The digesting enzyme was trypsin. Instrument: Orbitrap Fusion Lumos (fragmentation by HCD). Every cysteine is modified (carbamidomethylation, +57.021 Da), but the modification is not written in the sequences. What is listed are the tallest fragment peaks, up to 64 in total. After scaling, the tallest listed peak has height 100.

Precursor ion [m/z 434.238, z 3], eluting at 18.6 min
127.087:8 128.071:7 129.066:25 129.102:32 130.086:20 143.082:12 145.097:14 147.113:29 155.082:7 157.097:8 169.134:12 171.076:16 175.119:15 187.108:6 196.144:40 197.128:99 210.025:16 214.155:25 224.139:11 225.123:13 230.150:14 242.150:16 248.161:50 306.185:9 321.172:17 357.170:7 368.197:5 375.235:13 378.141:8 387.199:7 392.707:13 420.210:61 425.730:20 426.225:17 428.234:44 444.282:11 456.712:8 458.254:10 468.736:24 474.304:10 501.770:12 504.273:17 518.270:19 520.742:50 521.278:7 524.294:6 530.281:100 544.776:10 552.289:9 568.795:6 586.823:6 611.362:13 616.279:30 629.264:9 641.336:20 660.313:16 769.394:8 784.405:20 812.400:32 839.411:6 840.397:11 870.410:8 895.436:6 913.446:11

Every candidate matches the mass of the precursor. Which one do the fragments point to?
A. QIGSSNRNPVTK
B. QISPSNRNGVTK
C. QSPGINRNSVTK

Pick A, QIGSSNRNPVTK.

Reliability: 0.99
Fragment assignments:
- y1, 147.113
- y2, 248.161
- y4, 444.282
- y8++, 458.254
- y9++, 501.770
- y10++, 530.281
- y11++, 586.823
- b2, 242.150
- y1-H2O, 129.102
- y1-NH3, 130.086
- y2-H2O, 230.150
- y10-H2O++, 521.278
- b2-H2O, 224.139
- b2-NH3, 225.123
- b4-H2O, 368.197
- b8-H2O, 839.411
- b8-NH3, 840.397
- b8-H2O++, 420.210
- b9-H2O++, 468.736
- b10-H2O++, 518.270
- b11-H2O++, 568.795
- a2, 214.155
- precursor-H2O+++, 428.234
- internal-PV-CO, 169.134
- internal-PV, 197.128